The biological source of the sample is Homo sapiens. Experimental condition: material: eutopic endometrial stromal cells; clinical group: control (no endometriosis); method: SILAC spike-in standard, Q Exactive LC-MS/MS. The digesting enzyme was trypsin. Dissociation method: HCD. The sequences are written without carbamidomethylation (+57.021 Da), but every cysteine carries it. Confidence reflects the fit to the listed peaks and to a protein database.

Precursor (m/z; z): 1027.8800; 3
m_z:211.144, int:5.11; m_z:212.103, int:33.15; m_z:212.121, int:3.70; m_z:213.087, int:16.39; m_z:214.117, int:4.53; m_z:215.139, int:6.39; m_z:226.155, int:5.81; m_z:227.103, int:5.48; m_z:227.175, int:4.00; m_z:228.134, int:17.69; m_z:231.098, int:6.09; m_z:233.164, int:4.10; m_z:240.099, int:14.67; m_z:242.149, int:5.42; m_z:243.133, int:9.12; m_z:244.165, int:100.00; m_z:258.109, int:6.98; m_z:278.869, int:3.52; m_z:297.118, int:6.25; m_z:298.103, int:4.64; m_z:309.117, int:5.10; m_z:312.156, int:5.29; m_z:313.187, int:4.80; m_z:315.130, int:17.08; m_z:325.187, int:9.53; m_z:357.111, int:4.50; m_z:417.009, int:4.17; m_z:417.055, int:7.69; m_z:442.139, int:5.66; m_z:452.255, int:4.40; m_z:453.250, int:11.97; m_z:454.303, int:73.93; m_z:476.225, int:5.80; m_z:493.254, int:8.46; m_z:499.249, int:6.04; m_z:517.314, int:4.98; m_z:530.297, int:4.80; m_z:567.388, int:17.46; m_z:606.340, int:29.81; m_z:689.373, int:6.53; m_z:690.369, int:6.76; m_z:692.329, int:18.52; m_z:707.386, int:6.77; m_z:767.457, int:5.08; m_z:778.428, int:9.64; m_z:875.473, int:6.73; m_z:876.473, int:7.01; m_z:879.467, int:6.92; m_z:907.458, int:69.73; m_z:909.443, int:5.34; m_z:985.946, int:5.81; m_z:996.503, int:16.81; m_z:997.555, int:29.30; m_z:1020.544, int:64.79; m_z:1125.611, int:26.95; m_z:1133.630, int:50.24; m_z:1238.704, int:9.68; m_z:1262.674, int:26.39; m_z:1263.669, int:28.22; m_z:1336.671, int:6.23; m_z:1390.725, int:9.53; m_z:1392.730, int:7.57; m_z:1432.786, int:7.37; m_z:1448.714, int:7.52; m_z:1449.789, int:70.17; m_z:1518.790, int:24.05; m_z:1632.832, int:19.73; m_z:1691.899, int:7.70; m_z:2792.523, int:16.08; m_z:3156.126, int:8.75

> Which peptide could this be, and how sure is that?
HGLANLTAELLQ(deam)QGANPNLQTEEALPLPK
Match confidence: confident

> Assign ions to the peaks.
internal LP (211.144); internal NP (212.103); internal TE-H2O (213.087); internal LT (215.139); y2-H2O (226.155); internal LL (227.175); internal NL (228.134); internal TE (231.098); internal LQ (242.149); internal EL (243.133); y2 (244.165); internal Q(deam)Q (258.109); internal Q(deam)QG (315.130); internal PNL (325.187); y4 (454.303); b5-NH3 (476.225); b5 (493.254); y5 (567.388); b6 (606.340); b7-H2O (689.373); b7-NH3 (690.369); b7 (707.386); y7 (767.457); b8 (778.428); y8-NH3 (879.467); b9 (907.458); y9 (997.555); b10 (1020.544); y10 (1125.611); b11 (1133.630); y11 (1238.704); b12 (1262.674); b12 iso1 (1263.669); b13 (1390.725); y13-NH3 (1432.786); y13 (1449.789); b15 (1518.790); b16 (1632.832); y16 (1691.899)

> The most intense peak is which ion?
The peak at m/z 244.165 belongs to y2, i.e. the last 2 residues (PK), charge 1+.

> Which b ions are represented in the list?
b5, b6, b7, b8, b9, b10, b11, b12, b13, b15 and b16.

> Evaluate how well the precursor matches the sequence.
That is an error of +1.3 ppm, since the calculated m/z is 1027.8787.